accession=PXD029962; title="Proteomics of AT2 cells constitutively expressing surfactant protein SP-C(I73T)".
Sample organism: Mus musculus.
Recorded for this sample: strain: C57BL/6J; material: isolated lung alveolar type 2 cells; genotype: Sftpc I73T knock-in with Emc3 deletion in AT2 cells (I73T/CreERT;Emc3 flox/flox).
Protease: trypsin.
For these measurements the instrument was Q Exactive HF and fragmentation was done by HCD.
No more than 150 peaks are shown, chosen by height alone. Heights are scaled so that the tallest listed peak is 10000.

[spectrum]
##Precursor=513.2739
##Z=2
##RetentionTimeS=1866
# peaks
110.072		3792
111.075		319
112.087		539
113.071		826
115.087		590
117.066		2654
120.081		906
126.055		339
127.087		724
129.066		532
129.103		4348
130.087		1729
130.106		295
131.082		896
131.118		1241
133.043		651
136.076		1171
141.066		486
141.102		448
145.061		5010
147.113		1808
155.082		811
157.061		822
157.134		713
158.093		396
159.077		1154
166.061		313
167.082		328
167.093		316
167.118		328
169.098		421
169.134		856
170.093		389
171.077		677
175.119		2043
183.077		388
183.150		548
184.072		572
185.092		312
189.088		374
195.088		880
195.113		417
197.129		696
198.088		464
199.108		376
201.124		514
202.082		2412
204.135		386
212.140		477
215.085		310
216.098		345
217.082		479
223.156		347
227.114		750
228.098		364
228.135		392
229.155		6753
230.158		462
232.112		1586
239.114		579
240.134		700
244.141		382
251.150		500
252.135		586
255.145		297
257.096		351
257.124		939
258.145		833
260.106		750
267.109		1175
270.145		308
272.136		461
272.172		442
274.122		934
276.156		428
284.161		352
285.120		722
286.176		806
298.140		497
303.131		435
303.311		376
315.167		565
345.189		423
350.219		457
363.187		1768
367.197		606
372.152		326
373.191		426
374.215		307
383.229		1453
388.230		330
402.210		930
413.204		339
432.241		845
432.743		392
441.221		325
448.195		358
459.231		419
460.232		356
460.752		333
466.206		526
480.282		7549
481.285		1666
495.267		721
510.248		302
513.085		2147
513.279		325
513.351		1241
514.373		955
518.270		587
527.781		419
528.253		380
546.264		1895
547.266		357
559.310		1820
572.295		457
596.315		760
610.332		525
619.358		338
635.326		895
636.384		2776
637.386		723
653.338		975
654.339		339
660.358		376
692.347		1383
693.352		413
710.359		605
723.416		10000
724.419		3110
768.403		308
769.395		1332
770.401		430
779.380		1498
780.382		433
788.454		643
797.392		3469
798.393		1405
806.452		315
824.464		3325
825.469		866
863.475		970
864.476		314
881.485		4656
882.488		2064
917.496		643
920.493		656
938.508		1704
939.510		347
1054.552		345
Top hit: SGGTSRPPGPL [high]
Chemical formula: C43H72N14O15 | Mass error: +3.0 ppm | Share of listed intensity explained: 56% | Bonds covered: 9 of 10 | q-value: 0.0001 | Source protein: H-2 class II histocompatibility antigen, A-Q alpha chain (H2-Aa, P04227) | Neutral mass: 1024.533 Da | Order not shown by the fragments: P10-L11
Annotation:
* 229.155 = y(2)
* 286.176 = y(3)
* 383.229 = y(4)
* 480.282 = y(5)
* 636.384 = y(6)
* 723.416 = y(7)
* 824.464 = y(8)
* 881.485 = y(9)
* 938.508 = y(10)
* 145.061 = b(2)
* 202.082 = b(3)
* 303.131 = b(4)
* 546.264 = b(6)
* 797.392 = b(9)
* 619.358 = y(6)-NH3
* 806.452 = y(8)-H2O
* 863.475 = y(9)-H2O
* 432.241 = y(9)-H2O^2+
* 920.493 = y(10)-H2O
* 460.752 = y(10)-H2O^2+
* 184.072 = b(3)-H2O
* 285.120 = b(4)-H2O
* 372.152 = b(5)-H2O
* 528.253 = b(6)-H2O
* 779.380 = b(9)-H2O
* 117.066 = a(2)
* 518.270 = a(6)
* 769.395 = a(9)
* 127.087 = internal-PG-CO
* 131.082 = internal-GT-CO
* 141.066 = internal-GT-H2O
* 155.082 = internal-PG
* 159.077 = internal-GT
* 167.118 = internal-PP-CO
* 171.077 = internal-TS-H2O
* 189.088 = internal-TS
* 195.113 = internal-PP
* 198.088 = internal-GGT-H2O
* 216.098 = internal-GGT
* 244.141 = internal-SR
* 252.135 = internal-PPG
* 345.189 = internal-TSR
* 402.210 = internal-GTSR
* 112.087 = imm(R-NH3)
* 230.158 = y(2) 13C
* 432.743 = y(9)-H2O^2+ 13C
* 481.285 = y(5) 13C
* 547.266 = b(6) 13C
* 637.386 = y(6) 13C
* 724.419 = y(7) 13C
* 770.401 = a(9) 13C
* 780.382 = b(9)-H2O 13C
* 798.393 = b(9) 13C
* 825.469 = y(8) 13C
* 864.476 = y(9)-H2O 13C
* 882.488 = y(9) 13C
* 939.510 = y(10) 13C